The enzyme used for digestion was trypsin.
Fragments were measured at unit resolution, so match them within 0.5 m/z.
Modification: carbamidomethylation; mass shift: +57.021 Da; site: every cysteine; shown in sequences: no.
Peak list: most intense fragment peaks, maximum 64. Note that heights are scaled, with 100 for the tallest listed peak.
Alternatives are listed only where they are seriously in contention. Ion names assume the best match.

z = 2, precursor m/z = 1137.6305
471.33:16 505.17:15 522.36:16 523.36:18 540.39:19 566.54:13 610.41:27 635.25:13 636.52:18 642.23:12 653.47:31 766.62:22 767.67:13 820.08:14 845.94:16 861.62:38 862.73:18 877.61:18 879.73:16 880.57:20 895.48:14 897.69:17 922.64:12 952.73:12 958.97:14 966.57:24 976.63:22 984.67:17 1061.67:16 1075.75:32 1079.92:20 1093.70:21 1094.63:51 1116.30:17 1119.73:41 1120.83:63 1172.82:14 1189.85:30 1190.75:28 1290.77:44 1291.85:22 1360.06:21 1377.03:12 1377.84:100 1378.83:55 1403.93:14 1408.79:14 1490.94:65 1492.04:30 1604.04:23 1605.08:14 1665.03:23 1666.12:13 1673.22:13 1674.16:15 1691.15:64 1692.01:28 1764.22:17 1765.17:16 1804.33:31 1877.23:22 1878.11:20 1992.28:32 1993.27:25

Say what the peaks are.
y6 = 610.41, y8 +K(+8)D = 861.62, y9 +D = 976.63, y10 +V = 1075.75, y11 +N = 1189.85, y12 +T = 1290.77, y13 +S = 1377.84, y14 +L = 1490.94, y15 +L = 1604.04, y16 +S = 1691.15, y17 +I = 1804.33, b5 = 471.33, b9 = 897.69, b10 +S = 984.67, b16 = 1665.03, b17 +V = 1764.22, b18 +I = 1877.23, b19 +D = 1992.28, y11-NH3 = 1172.82, b6-H2O = 566.54, b7-H2O = 653.47, b8-H2O = 766.62, b9-H2O = 879.73, b9-NH3 = 880.57, b8-H2O 13C = 767.67, y8 13C = 862.73, y12 13C = 1291.85, y13 13C = 1378.83, y14 13C = 1492.04, y15 13C = 1605.08, b16 13C = 1666.12, y16 13C = 1692.01, b17 13C = 1765.17, b18 13C = 1878.11, b19 13C = 1993.27

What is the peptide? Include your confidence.
NATALISLLSTNVDK(+8)DVIDAGK(+8)
Conf.: secure

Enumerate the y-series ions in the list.
y6, y8, y9, y10, y11, y12, y13, y14, y15, y16 and y17.

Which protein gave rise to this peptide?
Putative 2-hydroxyacid dehydrogenase SAV2305 (SAV2305, Q99RW8), residues 44 to 65.

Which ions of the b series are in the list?
b5, b9, b10, b16, b17, b18 and b19.

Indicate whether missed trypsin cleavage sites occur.
No, none.